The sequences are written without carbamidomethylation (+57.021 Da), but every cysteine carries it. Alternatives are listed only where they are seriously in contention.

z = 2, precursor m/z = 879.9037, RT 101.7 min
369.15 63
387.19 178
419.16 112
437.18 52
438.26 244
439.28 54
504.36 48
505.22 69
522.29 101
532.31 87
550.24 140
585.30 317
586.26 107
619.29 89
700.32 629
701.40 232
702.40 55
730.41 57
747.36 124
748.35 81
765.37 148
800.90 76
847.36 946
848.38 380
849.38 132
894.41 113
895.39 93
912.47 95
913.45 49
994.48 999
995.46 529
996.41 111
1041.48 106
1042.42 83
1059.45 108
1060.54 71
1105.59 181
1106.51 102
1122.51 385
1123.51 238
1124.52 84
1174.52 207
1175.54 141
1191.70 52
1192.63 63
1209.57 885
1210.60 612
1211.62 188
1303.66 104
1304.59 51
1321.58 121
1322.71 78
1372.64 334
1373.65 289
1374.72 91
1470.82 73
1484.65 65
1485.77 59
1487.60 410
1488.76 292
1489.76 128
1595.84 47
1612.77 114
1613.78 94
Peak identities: 369.15 (b4-H2O), 387.19 (b4), 438.26 (y3), 439.28 (y3 isotope), 522.29 (a5), 532.31 (b5-H2O), 550.24 (b5), 585.30 (y4), 586.26 (y4 isotope), 619.29 (b6-H2O), 700.32 (y5), 701.40 (y5 isotope), 747.36 (b7-H2O), 765.37 (b7), 800.90 (y12 2+), 847.36 (y6), 848.38 (y6 isotope), 894.41 (b8-H2O), 912.47 (b8), 913.45 (b8 isotope), 994.48 (y7), 995.46 (y7 isotope), 1041.48 (b9-H2O), 1059.45 (b9), 1060.54 (b9 isotope), 1105.59 (y8-NH3), 1106.51 (y8-NH3 isotope), 1122.51 (y8), 1123.51 (y8 isotope), 1174.52 (b10), 1175.54 (b10 isotope), 1192.63 (y9-NH3), 1209.57 (y9), 1210.60 (y9 isotope), 1303.66 (b11-H2O), 1321.58 (b11), 1322.71 (b11 isotope), 1372.64 (y10), 1373.65 (y10 isotope), 1484.65 (b12), 1485.77 (b12 isotope), 1487.60 (y11), 1488.76 (y11 isotope), 1612.77 (b13), 1613.78 (b13 isotope)
Best match: TGIDYSQFFDFYQK (99%)
Elemental formula: C84H111N17O25
Monoisotopic mass: 1757.7937 Da
Precursor error: -0.5 ppm
Matched intensity: 87%
Cleavages seen: 12 of 13
Observed mass: 1757.793 Da
Residues the ladder does not order: T1-G2

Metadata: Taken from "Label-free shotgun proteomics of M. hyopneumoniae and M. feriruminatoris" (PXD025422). The study's record names Mesomycoplasma hyopneumoniae 232 and Mycoplasma feriruminatoris. Sample conditions: strain: 232; material: cells; medium: Hayflick medium without glucose with 0.5% sodium pyruvate; time: 48 h growth. The proteins underwent trypsin digestion. The instrument was LTQ Orbitrap Velos, and the fragmentation method was CID. Low-resolution MS/MS; allow 0.5 m/z on fragment masses.